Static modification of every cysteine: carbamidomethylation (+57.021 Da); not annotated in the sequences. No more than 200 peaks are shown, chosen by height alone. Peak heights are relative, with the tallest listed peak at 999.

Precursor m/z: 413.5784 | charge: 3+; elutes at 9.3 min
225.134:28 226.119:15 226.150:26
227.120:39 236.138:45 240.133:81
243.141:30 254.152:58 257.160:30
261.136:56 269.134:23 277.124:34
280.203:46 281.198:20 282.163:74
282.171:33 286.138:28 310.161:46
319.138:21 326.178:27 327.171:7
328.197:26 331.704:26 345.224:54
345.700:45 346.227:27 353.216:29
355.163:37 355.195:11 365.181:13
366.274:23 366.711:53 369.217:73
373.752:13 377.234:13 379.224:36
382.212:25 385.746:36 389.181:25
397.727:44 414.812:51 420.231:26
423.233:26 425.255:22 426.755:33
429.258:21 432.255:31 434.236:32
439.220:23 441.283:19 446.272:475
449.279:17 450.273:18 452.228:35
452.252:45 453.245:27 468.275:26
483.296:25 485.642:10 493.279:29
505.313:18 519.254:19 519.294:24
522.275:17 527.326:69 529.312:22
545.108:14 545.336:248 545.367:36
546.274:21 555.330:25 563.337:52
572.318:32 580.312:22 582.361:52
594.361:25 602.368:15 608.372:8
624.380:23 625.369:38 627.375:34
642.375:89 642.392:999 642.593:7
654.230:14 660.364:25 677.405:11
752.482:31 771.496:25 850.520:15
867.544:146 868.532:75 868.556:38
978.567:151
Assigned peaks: 345.22 y3, 446.27 y4, 545.34 y5, 642.39 y6, 385.75 y7++, 867.54 y8, 243.14 b2, 257.16 y2-NH3, 328.20 y3-NH3, 527.33 y5-H2O, 624.38 y6-H2O, 625.37 y6-NH3, 752.48 y7-H2O, 377.23 y7-NH3++, 850.52 y8-NH3, 978.57 y9-H2O, 225.13 b2-H2O, 226.12 b2-NH3, 355.16 b3-NH3, 580.31 b5-NH3, 355.20 internal-KEP, 452.25 internal-EPKP, 594.36 internal-PKPVTA, 346.23 y3 M+1
Match: NKEPKPVTAVR
Reliability: 0.99
Elemental formula: C54H95N17O16
Calculated mass: 1237.7143 Da
Mass error: -0.7 ppm
Share of listed intensity explained: 54%
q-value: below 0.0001
From protein: Iron complex outermembrane recepter protein (SAMN05444388_10520, A0A1M5NI94)
Protein's organism: Flavobacterium johnsoniae
Precursor neutral mass: 1237.713 Da
Order not fixed by the main ion series: N1-K2, A9-R11

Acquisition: Species: Flavobacterium johnsoniae. Conditions of this sample: medium: CYE medium. Proteolysis: trypsin. Acquisition was done on timsTOF Pro.